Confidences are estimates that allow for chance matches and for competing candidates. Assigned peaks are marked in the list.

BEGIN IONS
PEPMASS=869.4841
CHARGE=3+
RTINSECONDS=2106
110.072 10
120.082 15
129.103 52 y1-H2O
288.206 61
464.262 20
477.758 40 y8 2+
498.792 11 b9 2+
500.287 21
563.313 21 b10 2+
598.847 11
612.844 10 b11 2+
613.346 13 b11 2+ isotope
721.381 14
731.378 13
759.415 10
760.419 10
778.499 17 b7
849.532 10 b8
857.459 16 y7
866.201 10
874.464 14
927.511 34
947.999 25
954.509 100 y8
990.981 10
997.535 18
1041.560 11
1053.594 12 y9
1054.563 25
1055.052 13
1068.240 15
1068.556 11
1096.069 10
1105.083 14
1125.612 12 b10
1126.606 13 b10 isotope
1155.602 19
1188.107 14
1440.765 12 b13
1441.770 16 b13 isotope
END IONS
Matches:
1. VVNRPVIAM(+15.99)EVTDIVPPWNEAIK (90%)
PTMs: oxidation on M9
Matched intensity: 45%
Bond coverage: 9 of 22
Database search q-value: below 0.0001
Organism: Acididesulfobacillus acetoxydans
Observed mass: 2605.430 Da
Residues the ladder does not order: V1-I7, T12-D13, P17-K23
Probably mixed in: FKDKELDFSRIPAAEFVNTINNPAMKPDIR/4 at m/z 869.96, with y2 = 288.206; y4 = 500.287; y8 = 927.511; y9 = 1041.560; y10 = 1155.602

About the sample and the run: Sample from Acididesulfobacillus acetoxydans. Conditions of this sample: strain: DSM 29876; material: cells; medium: anoxic basal medium with glycerol and yeast extract; time: mid-exponential phase; treatment: sulfate as electron acceptor (20 mM sulfate). For digestion, trypsin was used. Acquired on Orbitrap Exploris 480 with HCD.